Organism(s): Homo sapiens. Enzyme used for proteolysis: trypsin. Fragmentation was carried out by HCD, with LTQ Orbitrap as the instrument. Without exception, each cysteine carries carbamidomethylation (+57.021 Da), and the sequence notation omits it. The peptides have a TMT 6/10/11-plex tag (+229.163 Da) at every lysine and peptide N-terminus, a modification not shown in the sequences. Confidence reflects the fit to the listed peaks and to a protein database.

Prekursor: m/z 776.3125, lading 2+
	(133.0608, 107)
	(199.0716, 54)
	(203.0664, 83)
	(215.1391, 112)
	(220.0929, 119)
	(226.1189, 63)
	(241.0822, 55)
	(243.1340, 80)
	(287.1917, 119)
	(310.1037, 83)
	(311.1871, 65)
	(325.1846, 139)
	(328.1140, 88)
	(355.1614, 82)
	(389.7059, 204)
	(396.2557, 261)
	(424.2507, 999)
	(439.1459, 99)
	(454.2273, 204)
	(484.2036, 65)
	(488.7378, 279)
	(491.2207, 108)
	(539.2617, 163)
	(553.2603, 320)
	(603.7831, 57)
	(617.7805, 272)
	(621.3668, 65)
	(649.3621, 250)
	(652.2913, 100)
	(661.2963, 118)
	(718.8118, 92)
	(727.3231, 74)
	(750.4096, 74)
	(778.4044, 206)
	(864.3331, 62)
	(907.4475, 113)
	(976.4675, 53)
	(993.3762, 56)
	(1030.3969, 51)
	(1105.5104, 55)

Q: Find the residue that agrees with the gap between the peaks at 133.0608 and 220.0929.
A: Observed 87.0321, residue mass 87.0320, matched to serine (S).

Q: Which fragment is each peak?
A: 133.0608: y1 +N, 220.0929: y2 +S, 287.1917: b1 +G, 424.2507: b2 +H, 649.3621: b4 +PQ, 778.4044: b5 +E, 389.7059: b5++, 907.4475: b6 +E, 454.2273: b6++, 203.0664: y2-NH3, 1030.3969: y9-H3PO4, 976.4675: b7-H3PO4, 488.7378: b7-H3PO4++, 1105.5104: b8-H3PO4, 553.2603: b8-H3PO4++, 617.7805: b9-H3PO4++, 661.2963: b10-H3PO4++, 396.2557: a2, 621.3668: a4, 750.4096: a5, 727.3231: precursor-H3PO4++, 226.1189: int. PQ, 355.1614: int. PQE, 484.2036: int. PQEE

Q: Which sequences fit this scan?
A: GHPQEES[+79.9663]EESN
Estimated confidence: very high, 99%

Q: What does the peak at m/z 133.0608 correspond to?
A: The signal at m/z 133.0608 corresponds to y1, namely the last residue (N), charge 1+.

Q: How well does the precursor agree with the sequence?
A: Calc. m/z 776.3117, error +1.0 ppm.

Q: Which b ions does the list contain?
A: b1, b2, b4, b5 and b6.